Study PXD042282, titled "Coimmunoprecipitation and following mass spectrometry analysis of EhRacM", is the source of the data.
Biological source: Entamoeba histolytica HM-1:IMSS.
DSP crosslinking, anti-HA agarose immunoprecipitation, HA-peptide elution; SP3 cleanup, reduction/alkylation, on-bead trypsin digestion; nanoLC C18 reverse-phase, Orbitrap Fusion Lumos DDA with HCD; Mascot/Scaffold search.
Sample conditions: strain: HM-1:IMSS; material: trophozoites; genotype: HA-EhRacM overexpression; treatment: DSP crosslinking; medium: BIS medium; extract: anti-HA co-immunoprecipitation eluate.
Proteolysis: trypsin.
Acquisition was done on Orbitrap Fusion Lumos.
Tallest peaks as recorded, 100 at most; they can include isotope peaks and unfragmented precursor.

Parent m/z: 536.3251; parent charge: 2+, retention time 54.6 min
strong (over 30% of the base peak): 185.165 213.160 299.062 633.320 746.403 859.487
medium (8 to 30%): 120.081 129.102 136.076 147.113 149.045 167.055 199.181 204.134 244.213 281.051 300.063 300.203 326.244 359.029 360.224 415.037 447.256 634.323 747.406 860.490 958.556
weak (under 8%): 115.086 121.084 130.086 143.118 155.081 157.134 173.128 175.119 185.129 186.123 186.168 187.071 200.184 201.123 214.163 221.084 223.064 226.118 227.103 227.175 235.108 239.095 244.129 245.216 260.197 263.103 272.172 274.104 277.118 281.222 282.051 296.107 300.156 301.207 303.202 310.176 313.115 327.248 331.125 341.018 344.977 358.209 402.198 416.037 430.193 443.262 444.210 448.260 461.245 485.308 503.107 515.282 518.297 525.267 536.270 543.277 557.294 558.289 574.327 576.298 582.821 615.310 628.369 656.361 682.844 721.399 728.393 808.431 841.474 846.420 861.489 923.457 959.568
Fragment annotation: y1-H2O at 129.102, y1-NH3 at 130.086, y1 at 147.113, a2 at 185.165, y2-H2O at 186.123, a2 13C at 186.168, internal GE at 187.071, internal II-CO at 199.181, internal II-CO 13C at 200.184, y2 at 204.134, b2 at 213.160, b2 13C at 214.163, internal SGV-H2O at 226.118, internal II at 227.175, internal SGV at 244.129, internal GES at 274.104, internal IGE at 300.156, y3 at 303.202, b3 at 326.244, b3 13C at 327.248, internal GESG at 331.125, y4 at 360.224, y5 at 447.256, y5 13C at 448.260, y6-H2O at 558.289, y6 at 576.298, y7-H2O at 615.310, y7 at 633.320, y7 13C at 634.323, y8-H2O at 728.393, y8 at 746.403, y8 13C at 747.406, y9-H2O at 841.474, y9 at 859.487, y9 13C at 860.490, y9 13C2 at 861.489, y10 at 958.556, y10 13C at 959.568
First choice: LVIIGESGVGK [0.50]; IVLIGESGVGK [0.50]
Leucine and isoleucine cannot be told apart here.